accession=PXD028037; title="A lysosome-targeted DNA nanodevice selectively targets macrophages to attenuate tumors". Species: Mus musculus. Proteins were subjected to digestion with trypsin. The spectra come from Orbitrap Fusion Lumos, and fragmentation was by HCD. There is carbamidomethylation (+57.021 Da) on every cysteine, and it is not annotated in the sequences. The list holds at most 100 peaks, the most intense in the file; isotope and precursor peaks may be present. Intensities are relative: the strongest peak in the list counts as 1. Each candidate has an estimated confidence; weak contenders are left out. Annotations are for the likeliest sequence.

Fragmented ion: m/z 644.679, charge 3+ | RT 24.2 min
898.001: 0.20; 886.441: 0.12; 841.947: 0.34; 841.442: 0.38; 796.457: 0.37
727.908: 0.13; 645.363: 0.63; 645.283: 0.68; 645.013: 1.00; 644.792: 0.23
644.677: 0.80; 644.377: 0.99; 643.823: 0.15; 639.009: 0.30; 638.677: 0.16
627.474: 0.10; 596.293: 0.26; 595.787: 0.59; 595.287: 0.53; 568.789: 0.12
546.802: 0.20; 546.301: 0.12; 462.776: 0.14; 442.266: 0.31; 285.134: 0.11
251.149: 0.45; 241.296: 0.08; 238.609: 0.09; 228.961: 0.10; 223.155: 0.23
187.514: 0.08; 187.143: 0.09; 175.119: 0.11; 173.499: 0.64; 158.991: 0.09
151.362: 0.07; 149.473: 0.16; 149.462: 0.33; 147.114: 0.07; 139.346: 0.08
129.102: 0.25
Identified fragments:
- y1, 147.114
- y4, 442.266
- y7, 796.457
- y8^2+, 462.776
- y15^2+, 841.442
- y16^2+, 898.001
- b2, 251.149
- b10^2+, 568.789
- y1-H2O, 129.102
- a2, 223.155
- parent-H2O^3+, 638.677
- parent-NH3^3+, 639.009
- parent^3+, 644.677
- parent^3+ isotope, 645.013
- y15^2+ isotope, 841.947
Peptide call: HLLDNDGKDKPEKPPTK
Reliability: 90%
Modifications: none; Formula: C84H138N24O28; Protein: Calpastatin (Cast, P51125); Protein positions: 698-714; Species: Mus musculus